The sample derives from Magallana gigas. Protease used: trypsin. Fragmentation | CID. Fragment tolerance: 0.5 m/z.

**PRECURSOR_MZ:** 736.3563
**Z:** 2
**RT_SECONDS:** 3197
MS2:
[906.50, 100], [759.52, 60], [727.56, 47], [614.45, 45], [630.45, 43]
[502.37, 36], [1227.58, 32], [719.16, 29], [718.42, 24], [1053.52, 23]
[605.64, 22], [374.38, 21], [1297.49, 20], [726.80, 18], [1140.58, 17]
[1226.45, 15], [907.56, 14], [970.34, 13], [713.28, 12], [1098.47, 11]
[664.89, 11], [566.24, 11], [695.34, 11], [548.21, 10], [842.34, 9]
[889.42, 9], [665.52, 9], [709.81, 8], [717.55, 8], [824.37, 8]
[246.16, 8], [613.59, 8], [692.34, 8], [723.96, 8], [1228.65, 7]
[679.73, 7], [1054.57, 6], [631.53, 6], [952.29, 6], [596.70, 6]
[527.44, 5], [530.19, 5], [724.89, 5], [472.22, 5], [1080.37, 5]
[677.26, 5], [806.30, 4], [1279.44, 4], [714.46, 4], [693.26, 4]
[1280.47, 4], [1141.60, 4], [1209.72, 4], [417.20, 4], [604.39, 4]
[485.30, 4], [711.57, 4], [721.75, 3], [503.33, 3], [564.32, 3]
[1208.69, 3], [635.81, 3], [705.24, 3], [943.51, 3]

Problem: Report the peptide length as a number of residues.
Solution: It contains 12 residues.

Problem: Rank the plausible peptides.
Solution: LMSSFFEQQQAR
ID confidence: 0.99
Other contenders: none found

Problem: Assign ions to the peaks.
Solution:
y2+ 246.16
y3+ 374.38
y4-NH3+ 485.30
y4+ 502.37
y4+ iso1 503.33
y8++ 527.44
b5-H2O+ 548.21
b5+ 566.24
y10++ 614.45
y5+ 630.45
y5+ iso1 631.53
y11++ 679.73
b6-H2O+ 695.34
b6+ 713.28
b6+ iso1 714.46
p-H2O++ 727.56
y6+ 759.52
b7-H2O+ 824.37
b7+ 842.34
y7-NH3+ 889.42
y7+ 906.50
y7+ iso1 907.56
b8-H2O+ 952.29
b8+ 970.34
y8+ 1053.52
y8+ iso1 1054.57
b9-H2O+ 1080.37
b9+ 1098.47
y9+ 1140.58
y9+ iso1 1141.60
b10-H2O+ 1208.69
b10+ 1226.45
y10+ 1227.58
y10+ iso1 1228.65
b11-H2O+ 1279.44
b11+ 1297.49

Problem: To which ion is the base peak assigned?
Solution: The m/z 906.50 peak is y7+, meaning the last 7 residues (FEQQQAR), charge 1+.

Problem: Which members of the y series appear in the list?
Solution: y2, y3, y4, y5, y6, y7, y8, y9, y10 and y11.

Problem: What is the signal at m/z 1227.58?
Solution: Ion: y10+. m/z: 1227.58. Corresponds to the last 10 residues (SSFFEQQQAR), charge 1+.

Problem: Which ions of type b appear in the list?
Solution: b5, b6, b7, b8, b9, b10 and b11.